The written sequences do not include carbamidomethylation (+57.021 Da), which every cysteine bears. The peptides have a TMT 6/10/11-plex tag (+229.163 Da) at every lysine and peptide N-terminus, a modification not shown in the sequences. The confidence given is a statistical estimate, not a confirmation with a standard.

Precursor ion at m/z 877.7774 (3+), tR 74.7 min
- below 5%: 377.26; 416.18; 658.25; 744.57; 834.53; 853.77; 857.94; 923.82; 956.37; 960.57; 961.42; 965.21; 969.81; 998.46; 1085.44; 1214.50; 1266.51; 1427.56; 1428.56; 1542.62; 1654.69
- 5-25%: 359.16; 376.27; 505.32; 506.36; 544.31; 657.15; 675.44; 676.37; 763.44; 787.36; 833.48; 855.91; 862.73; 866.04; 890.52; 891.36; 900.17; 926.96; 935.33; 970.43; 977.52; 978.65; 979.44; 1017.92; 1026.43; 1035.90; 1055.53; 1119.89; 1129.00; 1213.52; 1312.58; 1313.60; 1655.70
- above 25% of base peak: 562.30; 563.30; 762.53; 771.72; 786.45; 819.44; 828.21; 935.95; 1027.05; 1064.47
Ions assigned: 376.27 -> y1; 377.26 -> y1 iso1; 416.18 -> b2; 505.32 -> y2; 506.36 -> y2 iso1; 544.31 -> y3-H2O; 562.30 -> y3; 563.30 -> y3 iso1; 657.15 -> b11++; 675.44 -> y4; 676.37 -> y4 iso1; 762.53 -> y5; 763.44 -> y5 iso1; 771.72 -> b14++; 786.45 -> b6; 787.36 -> b6 iso1; 828.21 -> b15++; 833.48 -> y6; 834.53 -> y6 iso1; 866.04 -> y16-H2O++; 890.52 -> y7; 900.17 -> b17++; 935.33 -> b18++; 960.57 -> y8-NH3; 970.43 -> a8 or b19-H2O++; 977.52 -> y8; 978.65 -> y8 iso1; 979.44 -> b19++ or y18-NH3++; 998.46 -> b8; 1026.43 -> b20-H2O++; 1035.90 -> b20++; 1064.47 -> b21++; 1085.44 -> b9; 1129.00 -> b22++; 1213.52 -> b10; 1214.50 -> b10 iso1; 1312.58 -> b11; 1313.60 -> b11 iso1; 1427.56 -> b12; 1428.56 -> b12 iso1; 1654.69 -> b15
Assignment: EGPGSEPDSQVDGGLSGASLGEK
How sure: firm, 99%
Close rivals: n/a
Theoretical neutral mass: 2630.3077 Da
Bonds covered: 16 of 22
From protein: Protein PRRC2B (PRRC2B, Q5JSZ5)
Position in protein: 1391-1413
Stretches of unproven order: E1-G2, P3-E6, P7-D8

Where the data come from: The sample was sourced from Homo sapiens. Experimental condition: run type: fraction series; strain: Jurkat; material: cells; health: T-cell acute lymphoblastic leukemia cell line; time: 4 hours; tmt channels: vehicle (DMSO) x3, ALV1 1 µM, ALV2 1 µM; fraction: 4. Proteolysis: trypsin. How were the spectra acquired? On Orbitrap Fusion Lumos, using CID. Expect fragment mass errors of up to 0.5 m/z.